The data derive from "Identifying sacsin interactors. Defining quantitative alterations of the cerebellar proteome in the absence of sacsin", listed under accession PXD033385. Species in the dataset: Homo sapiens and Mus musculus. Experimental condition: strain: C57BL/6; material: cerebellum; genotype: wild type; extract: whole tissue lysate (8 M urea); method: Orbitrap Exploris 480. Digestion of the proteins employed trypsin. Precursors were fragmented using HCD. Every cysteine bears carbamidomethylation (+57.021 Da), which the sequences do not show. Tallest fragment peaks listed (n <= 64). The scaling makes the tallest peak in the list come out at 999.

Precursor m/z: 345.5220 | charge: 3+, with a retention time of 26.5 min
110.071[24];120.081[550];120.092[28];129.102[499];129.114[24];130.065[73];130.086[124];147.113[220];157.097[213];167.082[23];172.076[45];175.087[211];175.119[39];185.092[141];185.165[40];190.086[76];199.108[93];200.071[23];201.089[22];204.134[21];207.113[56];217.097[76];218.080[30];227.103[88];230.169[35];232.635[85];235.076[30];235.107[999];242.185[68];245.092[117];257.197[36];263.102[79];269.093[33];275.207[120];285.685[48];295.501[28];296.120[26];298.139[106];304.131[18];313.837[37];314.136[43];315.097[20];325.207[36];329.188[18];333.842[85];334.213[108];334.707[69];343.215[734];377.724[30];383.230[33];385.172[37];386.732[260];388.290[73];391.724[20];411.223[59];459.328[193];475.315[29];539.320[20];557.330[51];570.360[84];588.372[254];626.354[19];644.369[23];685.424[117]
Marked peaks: 147.113 [y1], 275.207 [y2], 388.290 [y3], 459.328 [y4], 230.169 [y4++], 588.372 [y5], 685.424 [y6], 343.215 [y6++], 386.732 [y7++], 263.102 [b2], 129.102 [y1-H2O], 130.086 [y1-NH3], 257.197 [y2-H2O], 570.360 [y5-H2O], 285.685 [y5-H2O++], 334.213 [y6-H2O++], 377.724 [y7-H2O++], 245.092 [b2-H2O], 235.107 [a2], 157.097 [int(SP-CO)], 167.082 [int(SP-H2O)], 185.092 [int(SP)], 199.108 [int(PE-CO)], 201.089 [int(EA)], 227.103 [int(PE)], 242.185 [int(LK)], 298.139 [int(PEA)], 314.136 [int(SPE)], 385.172 [int(SPEA)], 411.223 [int(PEAL)], 539.320 [int(PEALK)], 120.081 [imm F]
Best candidate: DFSPEALKK (almost certain)
Mods: none
Formula: C47H75N11O15
Mass error: -0.2 ppm
Intensity explained: 80%
Bonds covered: 7 of 8
Precursor neutral mass: 1033.544 Da
Stretches of unproven order: D1-F2